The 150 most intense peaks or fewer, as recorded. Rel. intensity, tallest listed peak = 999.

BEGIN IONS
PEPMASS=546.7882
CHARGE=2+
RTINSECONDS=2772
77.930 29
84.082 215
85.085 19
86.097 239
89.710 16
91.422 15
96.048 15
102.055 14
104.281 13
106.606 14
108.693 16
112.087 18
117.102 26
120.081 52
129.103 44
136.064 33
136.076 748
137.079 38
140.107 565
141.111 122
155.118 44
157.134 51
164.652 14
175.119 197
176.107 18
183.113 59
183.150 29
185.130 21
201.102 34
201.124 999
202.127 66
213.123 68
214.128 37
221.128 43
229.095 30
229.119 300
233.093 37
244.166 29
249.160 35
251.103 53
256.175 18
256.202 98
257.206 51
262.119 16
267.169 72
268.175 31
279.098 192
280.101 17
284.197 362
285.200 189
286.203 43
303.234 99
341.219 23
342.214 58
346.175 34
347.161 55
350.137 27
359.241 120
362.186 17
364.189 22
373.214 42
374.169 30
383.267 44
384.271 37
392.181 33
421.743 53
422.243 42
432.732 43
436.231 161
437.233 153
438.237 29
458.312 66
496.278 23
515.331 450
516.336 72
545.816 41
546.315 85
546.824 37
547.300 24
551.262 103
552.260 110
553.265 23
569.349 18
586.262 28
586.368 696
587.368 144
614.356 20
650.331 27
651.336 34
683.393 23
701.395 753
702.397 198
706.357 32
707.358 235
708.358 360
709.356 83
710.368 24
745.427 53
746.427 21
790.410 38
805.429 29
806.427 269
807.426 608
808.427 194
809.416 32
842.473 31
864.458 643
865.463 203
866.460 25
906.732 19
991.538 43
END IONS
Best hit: DLYDAGVK(+56.03)R (0.90)
Modified residues: propionylation on K8
Theoretical neutral mass: 1091.5611 Da
Intensity explained: 55%
Cleavages seen: 7 of 8
Observed mass: 1091.562 Da
Ion assignments:
175.119 y1
359.241 y2
458.312 y3
515.331 y4
586.368 y5
701.395 y6
864.458 y7
432.732 y7²⁺
229.119 b2
392.181 b3
342.214 y2-NH3
374.169 b3-H2O
201.124 a2
364.189 a3
251.103 int YD-CO
256.202 int VK(+56.03)-CO
279.098 int YD
284.197 int VK(+56.03)
341.219 int GVK(+56.03)
350.137 int YDA
86.097 imm L/I
112.087 imm R-NH3
136.076 imm Y
137.079 imm Y+i
202.127 a2+i
280.101 int YD+i
516.336 y4+i
587.368 y5+i
702.397 y6+i
865.463 y7+i
866.460 y7+2i

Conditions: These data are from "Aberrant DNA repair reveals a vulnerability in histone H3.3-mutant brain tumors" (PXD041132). Sample from Homo sapiens. Sample conditions: strain: U2OS; material: cells (histone gel bands from total extract). Protease for the digest: trypsin. Tandem mass spectra were obtained on Q Exactive HF by means of HCD fragmentation.